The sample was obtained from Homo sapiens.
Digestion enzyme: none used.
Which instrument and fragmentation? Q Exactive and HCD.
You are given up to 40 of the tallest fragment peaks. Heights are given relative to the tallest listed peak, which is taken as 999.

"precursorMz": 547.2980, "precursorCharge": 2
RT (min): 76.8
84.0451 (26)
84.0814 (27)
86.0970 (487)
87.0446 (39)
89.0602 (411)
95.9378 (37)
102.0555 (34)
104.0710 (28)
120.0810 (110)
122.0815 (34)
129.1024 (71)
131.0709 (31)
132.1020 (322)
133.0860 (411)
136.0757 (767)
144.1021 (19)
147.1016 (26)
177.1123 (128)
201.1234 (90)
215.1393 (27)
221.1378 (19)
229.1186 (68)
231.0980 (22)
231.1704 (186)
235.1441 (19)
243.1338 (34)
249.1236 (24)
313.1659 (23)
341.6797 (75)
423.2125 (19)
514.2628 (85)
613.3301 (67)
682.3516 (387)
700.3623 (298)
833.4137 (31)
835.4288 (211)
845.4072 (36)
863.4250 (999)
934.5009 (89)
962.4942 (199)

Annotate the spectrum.
132.10 y(1); 231.17 y(2); 514.26 b(4); 613.33 b(5); 700.36 b(6); 863.43 b(7); 962.49 b(8); 249.12 b(4)-NH3^2+; 682.35 b(6)-H2O; 341.68 b(6)-H2O^2+; 845.41 b(7)-H2O; 423.21 b(7)-H2O^2+; 835.43 a(7); 934.50 a(8); 201.12 int(LD-CO); 215.14 int(EL-CO); 229.12 int(LD); 243.13 int(EL); 84.05 imm. E-H2O; 86.10 imm. L/I; 102.06 imm. E; 136.08 imm. Y

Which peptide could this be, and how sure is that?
{"RELDVSYVL": "98%"}

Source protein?
Dolichyl-diphosphooligosaccharide--protein glycosyltransferase subunit STT3A (STT3A, P46977), residues 571 to 579.

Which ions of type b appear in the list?
b4, b5, b6, b7 and b8.